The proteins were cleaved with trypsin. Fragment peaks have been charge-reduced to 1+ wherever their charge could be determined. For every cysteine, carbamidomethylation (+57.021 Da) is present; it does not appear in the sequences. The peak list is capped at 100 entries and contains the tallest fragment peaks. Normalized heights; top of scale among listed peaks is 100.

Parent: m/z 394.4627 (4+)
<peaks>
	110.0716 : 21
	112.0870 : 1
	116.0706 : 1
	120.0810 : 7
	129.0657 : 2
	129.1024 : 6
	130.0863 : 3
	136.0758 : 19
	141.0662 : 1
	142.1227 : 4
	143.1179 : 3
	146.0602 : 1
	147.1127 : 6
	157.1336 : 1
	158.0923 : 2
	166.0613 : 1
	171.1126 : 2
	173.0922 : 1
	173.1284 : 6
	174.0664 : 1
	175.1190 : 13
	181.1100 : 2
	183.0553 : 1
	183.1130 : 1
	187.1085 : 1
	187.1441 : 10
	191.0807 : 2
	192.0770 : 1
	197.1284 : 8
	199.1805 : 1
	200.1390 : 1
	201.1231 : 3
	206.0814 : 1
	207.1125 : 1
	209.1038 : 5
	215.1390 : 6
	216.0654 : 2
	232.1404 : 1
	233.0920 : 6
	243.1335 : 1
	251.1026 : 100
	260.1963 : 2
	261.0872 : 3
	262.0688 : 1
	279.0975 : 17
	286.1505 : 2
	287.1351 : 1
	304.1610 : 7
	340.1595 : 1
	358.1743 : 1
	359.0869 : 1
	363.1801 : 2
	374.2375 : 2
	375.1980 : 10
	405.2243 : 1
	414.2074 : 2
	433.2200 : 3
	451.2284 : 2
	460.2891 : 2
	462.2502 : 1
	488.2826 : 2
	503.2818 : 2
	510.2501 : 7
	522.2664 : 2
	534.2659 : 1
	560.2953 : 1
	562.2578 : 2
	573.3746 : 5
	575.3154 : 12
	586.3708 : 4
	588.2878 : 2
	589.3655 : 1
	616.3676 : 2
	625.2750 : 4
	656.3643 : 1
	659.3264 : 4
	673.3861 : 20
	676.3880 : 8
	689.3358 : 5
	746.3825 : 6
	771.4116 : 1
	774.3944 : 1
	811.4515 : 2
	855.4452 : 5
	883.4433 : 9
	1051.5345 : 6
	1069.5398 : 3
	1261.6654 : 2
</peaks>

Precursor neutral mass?
With 1.00728 as the proton mass, (m/z − 1.00728) × 4 = 1573.822 Da.

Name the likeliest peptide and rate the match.
ELAHELAHVSLAER
Match probability: 0.99

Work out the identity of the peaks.
110.0716 is imm. H; 112.0870 is imm. R-NH3; 158.0923 is y1-NH3; 175.1190 is y1; 215.1390 is a2; 243.1335 is b2; 286.1505 is y2-H2O; 287.1351 is y2-NH3; 304.1610 is y2; 358.1743 is y3-NH3; 375.1980 is y3; 433.2200 is b4-H2O; 451.2284 is b4; 488.2826 is y4; 562.2578 is b5-H2O; 575.3154 is y5; 746.3825 is b7-H2O; 883.4433 is b8-H2O; 1069.5398 is b10-H2O; 1261.6654 is y11

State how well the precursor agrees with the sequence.
The deviation from the calculated m/z of 394.4626 is +0.3 ppm.